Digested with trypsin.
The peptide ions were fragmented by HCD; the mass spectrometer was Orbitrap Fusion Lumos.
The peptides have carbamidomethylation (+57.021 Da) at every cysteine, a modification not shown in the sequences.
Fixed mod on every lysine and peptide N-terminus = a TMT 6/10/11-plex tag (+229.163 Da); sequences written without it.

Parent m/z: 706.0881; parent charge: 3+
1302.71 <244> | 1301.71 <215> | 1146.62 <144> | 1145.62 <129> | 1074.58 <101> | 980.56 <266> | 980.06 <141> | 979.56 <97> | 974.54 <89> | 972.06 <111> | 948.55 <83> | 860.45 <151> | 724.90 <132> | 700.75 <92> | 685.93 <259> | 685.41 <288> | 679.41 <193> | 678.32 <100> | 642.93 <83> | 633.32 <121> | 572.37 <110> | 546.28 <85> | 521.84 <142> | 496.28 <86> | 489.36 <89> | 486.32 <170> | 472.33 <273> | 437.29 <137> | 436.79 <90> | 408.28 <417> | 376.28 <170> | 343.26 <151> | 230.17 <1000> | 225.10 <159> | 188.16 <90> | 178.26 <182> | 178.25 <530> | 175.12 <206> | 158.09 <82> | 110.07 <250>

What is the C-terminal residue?
R, that is, arginine.

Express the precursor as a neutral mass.
The value is 2115.242 Da, the product of (m/z − 1.00728) and 3.

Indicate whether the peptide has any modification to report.
No.

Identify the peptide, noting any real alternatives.
IKDGVATLNLSHSFR
Confidence: 0.99
Alternative assignments: n/a

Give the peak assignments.
imm H 110.07; y1-NH3+ 158.09; y1+ 175.12; intact tag 230.17; b1+ 343.26; b3++ 408.28; b4++ 436.79; b5++ 486.32; b6++ 521.84; y4+ 546.28; b7++ 572.37; y5+ 633.32; b9++ 685.93; y7+ 860.45; y9+ 1074.58; y10+ 1145.62; y10+ isotope 1146.62; y12+ 1301.71; y12+ isotope 1302.71

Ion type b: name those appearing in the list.
b1, b3, b4, b5, b6, b7 and b9.

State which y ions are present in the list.
y1, y4, y5, y7, y9, y10 and y12.

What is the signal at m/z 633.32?
Peak at m/z 633.32, assigned y5+: the last 5 residues (SHSFR), charge 1+.